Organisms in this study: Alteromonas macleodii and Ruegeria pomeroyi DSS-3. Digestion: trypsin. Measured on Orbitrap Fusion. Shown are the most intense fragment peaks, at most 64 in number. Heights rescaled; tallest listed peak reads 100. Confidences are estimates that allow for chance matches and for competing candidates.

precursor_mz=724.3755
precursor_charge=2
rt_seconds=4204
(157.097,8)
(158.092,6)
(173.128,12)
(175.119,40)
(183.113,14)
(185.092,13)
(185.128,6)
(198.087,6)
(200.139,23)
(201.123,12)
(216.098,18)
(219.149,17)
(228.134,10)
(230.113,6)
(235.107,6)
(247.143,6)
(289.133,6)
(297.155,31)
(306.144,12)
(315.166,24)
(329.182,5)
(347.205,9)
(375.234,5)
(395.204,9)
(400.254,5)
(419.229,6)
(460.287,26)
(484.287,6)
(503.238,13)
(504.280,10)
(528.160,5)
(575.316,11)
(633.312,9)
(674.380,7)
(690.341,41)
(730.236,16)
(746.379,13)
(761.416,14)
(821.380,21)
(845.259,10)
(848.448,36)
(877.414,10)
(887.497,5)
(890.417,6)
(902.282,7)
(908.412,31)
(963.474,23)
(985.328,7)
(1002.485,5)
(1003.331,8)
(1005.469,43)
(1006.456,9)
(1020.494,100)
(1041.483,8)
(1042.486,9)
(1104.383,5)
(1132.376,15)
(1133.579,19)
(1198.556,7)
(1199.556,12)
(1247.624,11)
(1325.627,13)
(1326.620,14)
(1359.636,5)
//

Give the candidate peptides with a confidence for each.
VTNLGDSSVDLTAR [high]

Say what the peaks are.
158.092 [y1-NH3+]; 173.128 [a2+]; 175.119 [y1+]; 183.113 [b2-H2O+]; 198.087 [int TN-H2O]; 200.139 [int NL-CO]; 201.123 [b2+]; 216.098 [int TN]; 228.134 [int NL]; 297.155 [b3-H2O+]; 315.166 [b3+]; 329.182 [int TNL]; 347.205 [y3+]; 460.287 [y4+]; 575.316 [y5+]; 674.380 [y6+]; 761.416 [y7+]; 848.448 [y8+]; 963.474 [y9+]; 1002.485 [y10-H2O+]; 1020.494 [y10+]; 1133.579 [y11+]; 1247.624 [y12+]